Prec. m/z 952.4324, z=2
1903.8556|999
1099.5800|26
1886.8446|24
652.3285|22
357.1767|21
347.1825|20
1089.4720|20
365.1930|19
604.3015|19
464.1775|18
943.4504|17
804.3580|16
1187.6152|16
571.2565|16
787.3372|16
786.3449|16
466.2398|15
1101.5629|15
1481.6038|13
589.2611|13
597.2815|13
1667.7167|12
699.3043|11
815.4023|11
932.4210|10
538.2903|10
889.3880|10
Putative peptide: HVQTMYEEAYNDYLK 0.90
Elemental formula: C85H122N20O28S
Explained intensity: 82%
Bonds covered: 9 of 14
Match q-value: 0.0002
Organism: Homo sapiens
Neutral mass: 1902.850 Da
Stretches of unproven order: H1-V2, Y6-E7, E8-A9, Y13-K15
Matched peaks: 347.1825 = b3-H2O; 365.1930 = b3; 466.2398 = b4; 538.2903 = y4; 597.2815 = b5; 652.3285 = y5; 815.4023 = y6; 889.3880 = b7; 1089.4720 = b9; 1481.6038 = b12; 1667.7167 = y13; 1903.8556 = parent

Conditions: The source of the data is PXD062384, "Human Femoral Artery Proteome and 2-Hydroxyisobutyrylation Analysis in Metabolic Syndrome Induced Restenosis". Biological source: Homo sapiens. The protease here was trypsin. Note that the instrument was timsTOF Pro. These are deconvoluted peaks, so an ion of higher charge, the precursor included, can appear at its 1+ m/z.